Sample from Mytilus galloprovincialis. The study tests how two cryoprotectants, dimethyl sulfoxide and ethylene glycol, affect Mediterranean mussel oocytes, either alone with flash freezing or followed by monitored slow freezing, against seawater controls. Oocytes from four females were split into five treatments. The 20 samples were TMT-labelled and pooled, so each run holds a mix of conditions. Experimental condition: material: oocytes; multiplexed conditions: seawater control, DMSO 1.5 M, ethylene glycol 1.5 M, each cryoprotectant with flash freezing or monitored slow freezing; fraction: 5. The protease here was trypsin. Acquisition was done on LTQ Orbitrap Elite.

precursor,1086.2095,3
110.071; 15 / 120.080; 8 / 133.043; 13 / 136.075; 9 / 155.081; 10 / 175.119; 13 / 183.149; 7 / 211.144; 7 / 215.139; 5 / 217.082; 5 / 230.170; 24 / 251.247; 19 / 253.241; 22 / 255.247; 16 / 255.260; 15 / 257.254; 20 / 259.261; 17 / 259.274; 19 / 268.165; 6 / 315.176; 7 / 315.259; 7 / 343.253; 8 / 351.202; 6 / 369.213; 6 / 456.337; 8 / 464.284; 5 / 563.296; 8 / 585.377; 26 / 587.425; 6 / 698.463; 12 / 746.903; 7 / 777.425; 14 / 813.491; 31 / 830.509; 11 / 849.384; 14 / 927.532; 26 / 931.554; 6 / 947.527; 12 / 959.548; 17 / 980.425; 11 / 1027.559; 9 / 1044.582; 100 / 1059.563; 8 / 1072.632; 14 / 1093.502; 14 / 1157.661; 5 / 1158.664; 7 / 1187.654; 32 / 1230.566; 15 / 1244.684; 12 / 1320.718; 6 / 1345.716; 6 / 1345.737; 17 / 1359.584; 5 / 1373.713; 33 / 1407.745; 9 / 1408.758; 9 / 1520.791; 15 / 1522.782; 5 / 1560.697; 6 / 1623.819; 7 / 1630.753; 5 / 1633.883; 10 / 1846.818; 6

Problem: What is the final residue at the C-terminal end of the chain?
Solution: Arginine [R].

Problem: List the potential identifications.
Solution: (+229.16)-ILELDNC(+57.02)PLITDASLEHLMGC(+57.02)QSLER
Chance of being right: 0.99

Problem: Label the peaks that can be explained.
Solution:
813.491 → b(5)
927.532 → b(6)
585.377 → b(3)
230.170 → whole tag
1230.566 → y(10)
110.071 → immonium H
1093.502 → y(9)
849.384 → y(7)
133.043 → immonium C(cam)
175.119 → y(1)
698.463 → b(4)
980.425 → y(8)
343.253 → b(1)
456.337 → b(2)
315.259 → a(1)
1846.818 → y(16)
1630.753 → y(14)

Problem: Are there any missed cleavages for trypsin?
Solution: None were missed.

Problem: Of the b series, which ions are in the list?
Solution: b1, b2, b3, b4, b5 and b6.